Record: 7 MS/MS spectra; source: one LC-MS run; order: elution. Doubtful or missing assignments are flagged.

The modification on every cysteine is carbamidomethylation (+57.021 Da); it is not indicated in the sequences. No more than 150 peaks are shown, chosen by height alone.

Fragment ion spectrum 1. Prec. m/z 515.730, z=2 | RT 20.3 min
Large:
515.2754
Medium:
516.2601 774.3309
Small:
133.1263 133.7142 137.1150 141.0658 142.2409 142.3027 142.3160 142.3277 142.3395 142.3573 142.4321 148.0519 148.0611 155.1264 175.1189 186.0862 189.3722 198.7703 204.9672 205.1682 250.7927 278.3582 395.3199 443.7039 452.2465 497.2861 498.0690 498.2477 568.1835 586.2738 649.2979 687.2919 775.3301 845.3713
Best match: GGAASGSDSADK[Label:13C(6)15N(2)]
Posterior probability: 85%
Lower-ranked matches: another sequence or form (prob. 15%)
PTMs: a heavy SILAC label on K12
Share of listed intensity explained: 14%
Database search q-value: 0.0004
Protein match: Peptidyl-prolyl cis-trans isomerase NIMA-interacting 4 (PIN4, Q9Y237)
Assigned peaks:
  137.1150 y1-H2O
  155.1264 y1
  186.0862 b3
  687.2919 y7
  774.3309 y8
  775.3301 y8 isotope
  845.3713 y9

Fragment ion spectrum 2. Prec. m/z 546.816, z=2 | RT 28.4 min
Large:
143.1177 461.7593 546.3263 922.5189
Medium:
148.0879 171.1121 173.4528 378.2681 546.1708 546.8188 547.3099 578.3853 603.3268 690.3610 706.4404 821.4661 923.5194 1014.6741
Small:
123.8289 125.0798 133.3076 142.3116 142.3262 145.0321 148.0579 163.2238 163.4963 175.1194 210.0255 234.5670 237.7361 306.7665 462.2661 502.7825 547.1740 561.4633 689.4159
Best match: AVTDQTVSK[Label:13C(6)15N(2)]K[Label:13C(6)15N(2)]
Posterior probability: 99%
PTMs: a heavy SILAC label on K9 and a heavy SILAC label on K10
Share of listed intensity explained: 50%
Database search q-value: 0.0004
Protein match: Coilin (COIL, P38432)
Assigned peaks:
  143.1177 a2
  171.1121 b2
  378.2681 y3
  461.7593 y8²⁺
  502.7825 y9-NH3²⁺
  578.3853 y5
  689.4159 y6-NH3
  706.4404 y6
  821.4661 y7
  922.5189 y8
  923.5194 y8 isotope

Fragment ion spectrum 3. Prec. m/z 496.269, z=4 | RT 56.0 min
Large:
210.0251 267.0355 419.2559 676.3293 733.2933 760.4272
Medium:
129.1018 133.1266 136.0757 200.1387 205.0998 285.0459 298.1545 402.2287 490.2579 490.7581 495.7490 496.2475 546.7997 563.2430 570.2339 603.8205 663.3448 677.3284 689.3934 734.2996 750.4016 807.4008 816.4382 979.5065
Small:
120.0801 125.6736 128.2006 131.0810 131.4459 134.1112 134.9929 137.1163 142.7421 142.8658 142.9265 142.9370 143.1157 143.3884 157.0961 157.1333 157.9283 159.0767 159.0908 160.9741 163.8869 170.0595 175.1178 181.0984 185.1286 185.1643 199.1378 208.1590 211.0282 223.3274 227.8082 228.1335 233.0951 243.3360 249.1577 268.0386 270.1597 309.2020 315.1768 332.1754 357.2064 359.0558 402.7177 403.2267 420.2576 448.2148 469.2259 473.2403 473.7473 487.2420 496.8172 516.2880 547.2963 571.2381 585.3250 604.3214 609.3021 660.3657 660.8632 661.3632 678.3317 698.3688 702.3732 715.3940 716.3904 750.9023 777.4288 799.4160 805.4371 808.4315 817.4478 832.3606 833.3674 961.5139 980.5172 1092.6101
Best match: K[Label:2H(4)]TGQPM[Oxidation]INLYTDR[Label:13C(6)]ETGK[Label:2H(4)]
Posterior probability: 98%
PTMs: a SILAC label on K1, oxidation on M6, a heavy SILAC label on R13 and a SILAC label on K17
Share of listed intensity explained: 27%
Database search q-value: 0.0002
Protein match: RNA-binding protein FUS (FUS, P35637)
Assigned peaks:
  133.1266 y1-H2O
  134.1112 y1-NH3
  136.0757 immonium Y
  208.1590 y2
  309.2020 y3
  332.1754 b6²⁺
  402.2287 b4-NH3
  419.2559 b4
  420.2576 b4 isotope
  490.2579 y8²⁺
  490.7581 y8²⁺ isotope
  546.7997 y9²⁺
  547.2963 y9²⁺ isotope
  603.8205 y10²⁺
  604.3214 y10²⁺ isotope
  660.3657 y11²⁺
  660.8632 y11²⁺ isotope
  661.3632 y11²⁺ 2nd isotope
  663.3448 b6
  698.3688 y6-NH3
  715.3940 y6
  799.4160 y7-NH3
  816.4382 y7
  817.4478 y7 isotope
  961.5139 y8-H2O
  979.5065 y8
  980.5172 y8 isotope
  1092.6101 y9

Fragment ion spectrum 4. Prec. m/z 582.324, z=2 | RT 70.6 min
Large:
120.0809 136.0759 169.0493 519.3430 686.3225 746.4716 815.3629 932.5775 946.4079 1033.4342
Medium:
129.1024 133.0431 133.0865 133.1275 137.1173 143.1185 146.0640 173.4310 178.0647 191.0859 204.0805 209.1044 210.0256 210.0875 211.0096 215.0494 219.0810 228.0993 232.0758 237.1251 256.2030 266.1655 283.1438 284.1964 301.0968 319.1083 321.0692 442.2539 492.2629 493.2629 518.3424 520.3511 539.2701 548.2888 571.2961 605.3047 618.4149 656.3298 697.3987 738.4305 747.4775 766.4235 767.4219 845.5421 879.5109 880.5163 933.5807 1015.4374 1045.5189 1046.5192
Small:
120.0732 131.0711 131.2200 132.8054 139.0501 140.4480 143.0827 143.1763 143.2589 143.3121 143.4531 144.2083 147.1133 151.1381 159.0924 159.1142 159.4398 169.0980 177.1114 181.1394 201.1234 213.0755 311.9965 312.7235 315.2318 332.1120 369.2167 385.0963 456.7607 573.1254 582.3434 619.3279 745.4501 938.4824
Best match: ACSVGAVPGITK[Label:2H(4)]
Posterior probability: 99%
PTMs: a SILAC label on K12
Share of listed intensity explained: 23%
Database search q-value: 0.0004
Protein match: Guanine nucleotide-binding protein-like 3-like protein (GNL3L, Q9NVN8)
Assigned peaks:
  133.0431 immonium C(cam)
  133.1275 y1-H2O
  151.1381 y1
  204.0805 a2
  232.0758 b2
  301.0968 b3-H2O
  319.1083 b3
  519.3430 y5
  520.3511 y5 isotope
  618.4149 y6
  746.4716 y8
  747.4775 y8 isotope
  845.5421 y9
  932.5775 y10
  933.5807 y10 isotope

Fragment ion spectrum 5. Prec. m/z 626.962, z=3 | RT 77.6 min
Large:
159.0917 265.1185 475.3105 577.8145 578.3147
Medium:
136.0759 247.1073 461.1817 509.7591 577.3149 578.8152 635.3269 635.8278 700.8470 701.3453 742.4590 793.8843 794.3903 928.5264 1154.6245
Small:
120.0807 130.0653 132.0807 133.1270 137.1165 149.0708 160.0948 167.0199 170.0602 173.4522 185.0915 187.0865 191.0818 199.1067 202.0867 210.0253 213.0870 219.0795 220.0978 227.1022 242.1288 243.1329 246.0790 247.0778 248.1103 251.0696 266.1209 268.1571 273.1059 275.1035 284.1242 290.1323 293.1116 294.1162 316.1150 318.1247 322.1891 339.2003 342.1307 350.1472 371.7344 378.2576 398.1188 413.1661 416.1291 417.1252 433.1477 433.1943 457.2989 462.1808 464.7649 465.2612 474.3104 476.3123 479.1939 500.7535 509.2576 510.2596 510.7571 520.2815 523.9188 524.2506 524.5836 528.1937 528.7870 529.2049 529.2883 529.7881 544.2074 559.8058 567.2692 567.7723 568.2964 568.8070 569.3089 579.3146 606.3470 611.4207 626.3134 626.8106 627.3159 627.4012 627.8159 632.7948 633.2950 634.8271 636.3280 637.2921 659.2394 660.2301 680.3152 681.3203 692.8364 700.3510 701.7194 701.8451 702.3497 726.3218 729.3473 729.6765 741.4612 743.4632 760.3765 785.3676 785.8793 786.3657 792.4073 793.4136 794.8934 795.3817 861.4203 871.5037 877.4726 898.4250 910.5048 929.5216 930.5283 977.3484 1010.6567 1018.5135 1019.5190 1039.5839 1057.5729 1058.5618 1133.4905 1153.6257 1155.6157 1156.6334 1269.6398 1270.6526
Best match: EYWMDPEGEMK[Label:13C(6)15N(2)]PGR[Label:13C(6)15N(4)]K[Label:13C(6)15N(2)]
Posterior probability: 99%
PTMs: a heavy SILAC label on K11, a heavy SILAC label on R14 and a heavy SILAC label on K15
Share of listed intensity explained: 71%
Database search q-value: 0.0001
Protein match: Activated RNA polymerase II transcriptional coactivator p15 (SUB1, P53999)
Assigned peaks:
  136.0759 immonium Y
  137.1165 y1-H2O
  159.0917 immonium W
  160.0948 immonium W isotope
  185.0915 internal DP-CO
  199.1067 internal PE-CO
  213.0870 internal DP
  227.1022 internal PE
  265.1185 a2
  266.1209 a2 isotope
  268.1571 internal MK[Label:13C(6)15N(2)]
  275.1035 b2-H2O
  284.1242 internal PEG
  290.1323 internal WM-CO
  293.1116 b2
  294.1162 b2 isotope
  316.1150 internal EGE
  318.1247 internal WM
  342.1307 internal DPE
  350.1472 internal YW
  371.7344 y6²⁺
  378.2576 y3
  413.1661 internal PEGE
  457.2989 y4-H2O
  461.1817 b3-H2O
  462.1808 b3-H2O isotope
  464.7649 y8²⁺
  475.3105 y4
  476.3123 y4 isotope
  479.1939 b3
  520.2815 y9-H2O²⁺
  529.2883 y9²⁺
  529.7881 y9²⁺ isotope
  544.2074 internal PEGEM
  568.8070 y10-H2O²⁺
  569.3089 y10-H2O²⁺ isotope
  577.8145 y10²⁺
  578.3147 y10²⁺ isotope
  578.8152 y10²⁺ 2nd isotope
  579.3146 y10²⁺ 3rd isotope
  611.4207 y5
  635.3269 y11²⁺
  635.8278 y11²⁺ isotope
  636.3280 y11²⁺ 2nd isotope
  680.3152 internal PEGEMK[Label:13C(6)15N(2)]
  681.3203 internal PEGEMK[Label:13C(6)15N(2)] isotope
  700.8470 y12²⁺
  701.3453 y12²⁺ isotope
  701.8451 y12²⁺ 2nd isotope
  702.3497 y12²⁺ 3rd isotope
  742.4590 y6
  743.4632 y6 isotope
  785.3676 y13-NH3²⁺
  793.8843 y13²⁺
  794.3903 y13²⁺ isotope
  794.8934 y13²⁺ 2nd isotope
  871.5037 y7
  928.5264 y8
  929.5216 y8 isotope
  930.5283 y8 2nd isotope
  1057.5729 y9
  1154.6245 y10
  1269.6398 y11
  1270.6526 y11 isotope

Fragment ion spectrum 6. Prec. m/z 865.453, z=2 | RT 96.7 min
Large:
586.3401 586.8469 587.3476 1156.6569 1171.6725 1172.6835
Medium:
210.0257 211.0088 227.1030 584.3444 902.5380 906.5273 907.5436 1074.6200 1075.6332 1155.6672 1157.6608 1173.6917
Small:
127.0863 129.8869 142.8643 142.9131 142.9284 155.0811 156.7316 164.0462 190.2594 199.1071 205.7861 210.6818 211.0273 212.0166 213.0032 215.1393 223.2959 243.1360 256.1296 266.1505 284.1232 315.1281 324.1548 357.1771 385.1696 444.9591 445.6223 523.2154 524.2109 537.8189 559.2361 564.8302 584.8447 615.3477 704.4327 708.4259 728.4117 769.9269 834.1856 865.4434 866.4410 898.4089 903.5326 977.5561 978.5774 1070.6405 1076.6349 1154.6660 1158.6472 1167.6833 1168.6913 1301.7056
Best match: SSTGPEPPAPTPLLAER[Label:13C(6)15N(4)]
Posterior probability: 70%
Lower-ranked matches: another sequence or form (prob. 30%)
Assigned peaks:
  256.1296 internal TGP
  266.1505 internal PPA
  284.1232 internal GPE
  315.1281 b4-H2O
  324.1548 internal PEP
  385.1696 internal TGPE
  537.8189 y10²⁺
  559.2361 b6
  586.3401 y11²⁺
  708.4259 y6
  906.5273 y8
  1074.6200 y10
  1171.6725 y11
  1172.6835 y11 isotope
  1173.6917 y11 2nd isotope

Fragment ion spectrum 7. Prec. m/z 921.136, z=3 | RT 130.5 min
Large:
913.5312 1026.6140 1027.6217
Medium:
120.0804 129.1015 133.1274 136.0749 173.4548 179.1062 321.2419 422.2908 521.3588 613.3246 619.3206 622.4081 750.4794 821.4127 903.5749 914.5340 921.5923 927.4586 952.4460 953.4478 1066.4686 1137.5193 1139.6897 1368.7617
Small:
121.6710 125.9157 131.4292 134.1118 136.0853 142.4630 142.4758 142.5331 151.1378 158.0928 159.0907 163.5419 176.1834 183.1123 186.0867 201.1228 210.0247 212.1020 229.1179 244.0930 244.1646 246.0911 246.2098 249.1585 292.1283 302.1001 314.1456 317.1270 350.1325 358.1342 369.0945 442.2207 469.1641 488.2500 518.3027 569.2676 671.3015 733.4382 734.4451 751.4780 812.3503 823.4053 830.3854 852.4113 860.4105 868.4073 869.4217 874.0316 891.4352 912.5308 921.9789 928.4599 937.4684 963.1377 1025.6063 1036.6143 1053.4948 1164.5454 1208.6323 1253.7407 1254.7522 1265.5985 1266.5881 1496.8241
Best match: LK[Label:2H(4)]EEDMAMNAQQDNILYQTVTGLK[Label:2H(4)]
Posterior probability: 99%
PTMs: a SILAC label on K2 and a SILAC label on K24
Share of listed intensity explained: 64%
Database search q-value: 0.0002
Protein match: Serine/threonine-protein kinase RIO1 (RIOK1, Q9BRS2)
Assigned peaks:
  133.1274 y1-H2O
  134.1118 y1-NH3
  136.0749 immonium Y
  151.1378 y1
  158.0928 internal NA-CO
  183.1123 internal TV-H2O
  186.0867 internal NA
  201.1228 internal TV
  244.0930 internal QD
  246.0911 internal MN
  246.2098 b2
  292.1283 internal YQ
  314.1456 internal NAQ
  317.1270 internal AMN
  321.2419 y3
  358.1342 internal QDN
  422.2908 y4
  521.3588 y5
  569.2676 b10²⁺
  619.3206 b5
  622.4081 y6
  733.4382 y7-NH3
  734.4451 y7-NH3 isotope
  750.4794 y7
  751.4780 y7 isotope
  821.4127 b7
  868.4073 b15²⁺
  913.5312 y8
  914.5340 y8 isotope
  952.4460 b8
  953.4478 b8 isotope
  1026.6140 y9
  1027.6217 y9 isotope
  1066.4686 b9
  1137.5193 b10
  1139.6897 y10
  1253.7407 y11
  1254.7522 y11 isotope
  1265.5985 b11
  1368.7617 y12
  1496.8241 y13

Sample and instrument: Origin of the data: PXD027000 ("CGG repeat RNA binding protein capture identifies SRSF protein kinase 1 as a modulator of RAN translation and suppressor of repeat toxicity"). Material from Homo sapiens was analysed. Sample details: strain: HEK293T; material: cells; extract: FLAG pull-down of PP7-tagged RNA. The proteins underwent trypsin digestion. Instrument and fragmentation method: Orbitrap Fusion, HCD.